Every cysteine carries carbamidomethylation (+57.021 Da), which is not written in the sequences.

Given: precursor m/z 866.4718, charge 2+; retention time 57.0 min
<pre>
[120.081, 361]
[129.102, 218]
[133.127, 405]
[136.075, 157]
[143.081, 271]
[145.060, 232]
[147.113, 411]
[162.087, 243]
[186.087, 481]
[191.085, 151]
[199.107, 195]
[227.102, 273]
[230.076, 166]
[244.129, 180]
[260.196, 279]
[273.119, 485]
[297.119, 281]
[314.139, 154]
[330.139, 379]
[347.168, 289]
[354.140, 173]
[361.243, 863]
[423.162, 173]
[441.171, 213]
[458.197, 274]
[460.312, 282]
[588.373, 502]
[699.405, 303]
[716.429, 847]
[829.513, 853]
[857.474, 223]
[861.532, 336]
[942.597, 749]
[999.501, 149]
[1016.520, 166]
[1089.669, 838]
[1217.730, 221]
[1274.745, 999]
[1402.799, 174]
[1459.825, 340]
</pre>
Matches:
* SGQGQGQFLIQQVTLK: 0.99
PTMs: none | Calculated monoisotopic mass: 1730.9315 Da | Precursor error: -1.4 ppm | Intensity explained: 75% | Protein match: Mannosyl-oligosaccharide glucosidase (MOGS, Q13724) | Protein's organism: Homo sapiens | Precursor neutral mass: 1730.929 Da | Order not fixed by the main ion series: S1-G2
Assigned peaks: y11 (1274.75), y3 (361.24), y7 (829.51), y6 (716.43), y9 (1089.67), y8 (942.60), y5 (588.37), b3 (273.12), int. GQ (186.09), y1 (147.11), b4 (330.14), F immonium (120.08), y13 (1459.83), y6-17 (699.41), y4 (460.31), y2 (260.20), b5 (458.20), b2 (145.06), parent-18^2 (857.47), y10 (1217.73), y1-18 (129.10), b5-17 (441.17), y12 (1402.80), b10 (1016.52)

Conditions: In terms of species, the sample is from Homo sapiens. Recorded for this sample: strain: HCA2-hTert; material: primary fibroblasts; genotype: ATG5 knockout; treatment: heavy SILAC labeling (13C6 Arg, 13C6 Lys); time: 4 days of labeling; medium: SILAC MEM with 15% dialyzed FBS; setting: confluent quiescent culture; fraction: 6. Tandem mass spectra were obtained by HCD.